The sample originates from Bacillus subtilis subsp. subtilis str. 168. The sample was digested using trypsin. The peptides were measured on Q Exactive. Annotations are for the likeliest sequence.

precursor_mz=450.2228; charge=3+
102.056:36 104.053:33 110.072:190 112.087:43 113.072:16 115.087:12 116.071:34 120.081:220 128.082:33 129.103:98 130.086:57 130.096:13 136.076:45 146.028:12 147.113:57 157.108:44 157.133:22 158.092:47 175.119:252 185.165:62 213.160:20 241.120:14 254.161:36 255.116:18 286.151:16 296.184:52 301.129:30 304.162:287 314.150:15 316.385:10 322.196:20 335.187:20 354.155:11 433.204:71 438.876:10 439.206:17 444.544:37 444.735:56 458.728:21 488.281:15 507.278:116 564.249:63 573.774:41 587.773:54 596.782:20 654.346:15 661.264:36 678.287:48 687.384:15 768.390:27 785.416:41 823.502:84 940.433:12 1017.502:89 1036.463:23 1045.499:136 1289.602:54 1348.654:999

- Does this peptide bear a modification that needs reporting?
  No, nothing to report.

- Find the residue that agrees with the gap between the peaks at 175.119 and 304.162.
  Spacing 129.043 -> glutamate (E), residue mass 129.043.

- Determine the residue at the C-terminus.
  Arginine (R).

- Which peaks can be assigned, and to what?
  1348.654: parent; 304.162: y2; 175.119: y1; 120.081: immonium F; 1045.499: b8; 507.278: b4-NH3; 1017.502: a8; 433.204: y3; 564.249: y4; 587.773: b9(2+); 296.184: b2-NH3; 678.287: y5; 158.092: y1-NH3; 157.108: b2(2+); 112.087: immonium R-NH3; 785.416: b6; 444.544: parent-NH3(3+); 254.161: internal RP; 102.056: immonium E; 661.264: y5-NH3; 104.053: immonium M; 768.390: b6-NH3; 458.728: b7(2+); 596.782: y9(2+); 286.151: y2-H2O; 654.346: b5-NH3

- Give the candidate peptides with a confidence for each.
    RRPNFNMEER (99%)

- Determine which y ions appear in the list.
  y1, y2, y3, y4, y5 and y9.

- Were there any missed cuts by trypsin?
  After R1; 1 in total.

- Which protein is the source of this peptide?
  Fructose-1,6-bisphosphatase class 3 (fbp, Q45597), residues 319 to 328.

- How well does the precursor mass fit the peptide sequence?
  Theoretical m/z = 450.2228, thus error = 0.0 ppm.